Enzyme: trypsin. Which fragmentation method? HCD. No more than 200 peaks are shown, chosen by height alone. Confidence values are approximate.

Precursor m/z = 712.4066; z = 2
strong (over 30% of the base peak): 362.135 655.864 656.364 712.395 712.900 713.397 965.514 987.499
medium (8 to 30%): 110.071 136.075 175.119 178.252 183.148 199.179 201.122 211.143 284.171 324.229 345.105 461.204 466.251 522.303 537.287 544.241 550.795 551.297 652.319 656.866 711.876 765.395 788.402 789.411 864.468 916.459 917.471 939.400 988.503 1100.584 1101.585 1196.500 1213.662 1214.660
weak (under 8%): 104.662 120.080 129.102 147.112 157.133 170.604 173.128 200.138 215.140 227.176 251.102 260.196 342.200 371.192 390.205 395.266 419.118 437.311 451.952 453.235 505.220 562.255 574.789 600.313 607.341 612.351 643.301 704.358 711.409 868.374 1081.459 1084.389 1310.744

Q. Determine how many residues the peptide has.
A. It has 12 residues.

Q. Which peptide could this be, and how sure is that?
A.
1. IPILAQHESFLR, confident

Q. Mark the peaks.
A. 655.864 y11^2+, 656.364 y11^2+ isotope, 987.499 y8, 211.143 b2, 1100.584 y9, 788.402 y6, 1101.585 y9 isotope, 916.459 y7, 551.297 y9^2+ isotope, 550.795 y9^2+, 324.229 b3, 183.148 a2, 988.503 y8 isotope, 175.119 y1, 656.866 y11^2+ 2nd isotope, 1213.662 y10, 789.411 y6 isotope, 1214.660 y10 isotope, 110.071 immonium H, 917.471 y7 isotope, 522.303 y4, 607.341 y10^2+, 437.311 b4, 120.080 immonium F, 395.266 int. PILA